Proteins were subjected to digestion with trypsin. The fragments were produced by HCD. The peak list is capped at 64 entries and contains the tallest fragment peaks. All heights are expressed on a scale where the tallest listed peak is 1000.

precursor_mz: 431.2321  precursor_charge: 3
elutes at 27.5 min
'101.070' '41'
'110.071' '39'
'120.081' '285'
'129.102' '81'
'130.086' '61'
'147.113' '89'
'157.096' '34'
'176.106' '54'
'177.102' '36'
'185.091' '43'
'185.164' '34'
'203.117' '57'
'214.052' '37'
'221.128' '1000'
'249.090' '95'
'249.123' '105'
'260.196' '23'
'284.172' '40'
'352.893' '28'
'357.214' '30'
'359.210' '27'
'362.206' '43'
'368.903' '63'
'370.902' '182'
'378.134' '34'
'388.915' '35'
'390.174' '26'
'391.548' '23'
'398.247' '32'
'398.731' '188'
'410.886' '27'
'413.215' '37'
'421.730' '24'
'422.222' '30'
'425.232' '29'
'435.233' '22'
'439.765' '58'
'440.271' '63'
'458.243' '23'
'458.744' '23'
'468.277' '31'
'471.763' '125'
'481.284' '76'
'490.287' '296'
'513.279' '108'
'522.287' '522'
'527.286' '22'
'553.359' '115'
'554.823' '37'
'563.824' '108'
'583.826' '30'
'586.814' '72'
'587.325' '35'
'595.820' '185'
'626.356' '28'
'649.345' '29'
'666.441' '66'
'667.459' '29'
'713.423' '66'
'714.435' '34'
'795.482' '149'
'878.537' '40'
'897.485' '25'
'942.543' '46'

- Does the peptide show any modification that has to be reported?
  Yes, the peptide is modified: oxidation on M4.

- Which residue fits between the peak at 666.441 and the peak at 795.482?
  The match is glutamate (E): gap 129.041, residue mass 129.043.

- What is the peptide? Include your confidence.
  TFTM[+15.9949]EILRHK (99%)

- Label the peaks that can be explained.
  m/z 147.113: y1
m/z 284.172: y2
m/z 440.271: y3
m/z 553.359: y4
m/z 666.441: y5
m/z 795.482: y6
m/z 398.247: y6++
m/z 471.763: y7++
m/z 522.287: y8++
m/z 595.820: y9++
m/z 249.123: b2
m/z 129.102: y1-H2O
m/z 130.086: y1-NH3
m/z 439.765: y7-CH4SO++
m/z 490.287: y8-CH4SO++
m/z 513.279: y8-H2O++
m/z 563.824: y9-CH4SO++
m/z 586.814: y9-H2O++
m/z 221.128: a2
m/z 425.232: prec-H2O+++
m/z 249.090: TM[+15.9949] internal
m/z 378.134: TM[+15.9949]E internal
m/z 110.071: immonium H
m/z 120.081: immonium F

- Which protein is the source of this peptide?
  Dystonin (DST, Q03001), residues 5873 to 5882.

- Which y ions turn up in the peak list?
  y1, y2, y3, y4, y5, y6, y7, y8 and y9.